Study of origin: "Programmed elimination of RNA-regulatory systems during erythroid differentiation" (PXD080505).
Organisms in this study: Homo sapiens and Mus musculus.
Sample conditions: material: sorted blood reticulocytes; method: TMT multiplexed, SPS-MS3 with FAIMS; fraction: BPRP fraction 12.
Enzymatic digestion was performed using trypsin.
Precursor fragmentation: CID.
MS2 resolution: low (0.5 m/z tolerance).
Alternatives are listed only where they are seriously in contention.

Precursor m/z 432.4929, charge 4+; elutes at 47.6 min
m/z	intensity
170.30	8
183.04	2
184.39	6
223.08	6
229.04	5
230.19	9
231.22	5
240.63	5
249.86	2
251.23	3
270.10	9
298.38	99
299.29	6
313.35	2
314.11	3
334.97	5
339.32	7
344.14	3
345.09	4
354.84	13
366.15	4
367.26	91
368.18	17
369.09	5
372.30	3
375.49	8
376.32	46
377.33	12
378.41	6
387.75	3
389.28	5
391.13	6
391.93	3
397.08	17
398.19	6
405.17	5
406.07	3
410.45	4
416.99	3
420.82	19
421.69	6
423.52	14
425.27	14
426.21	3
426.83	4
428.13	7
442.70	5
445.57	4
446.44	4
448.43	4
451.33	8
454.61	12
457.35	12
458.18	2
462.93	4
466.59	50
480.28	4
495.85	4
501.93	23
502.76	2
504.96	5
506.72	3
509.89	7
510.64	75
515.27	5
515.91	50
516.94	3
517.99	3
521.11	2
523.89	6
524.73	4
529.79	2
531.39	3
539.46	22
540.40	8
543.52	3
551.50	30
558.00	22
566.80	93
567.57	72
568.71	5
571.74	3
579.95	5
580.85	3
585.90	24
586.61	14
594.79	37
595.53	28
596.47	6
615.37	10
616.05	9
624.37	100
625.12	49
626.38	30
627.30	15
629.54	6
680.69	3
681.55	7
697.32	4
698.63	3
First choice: unknown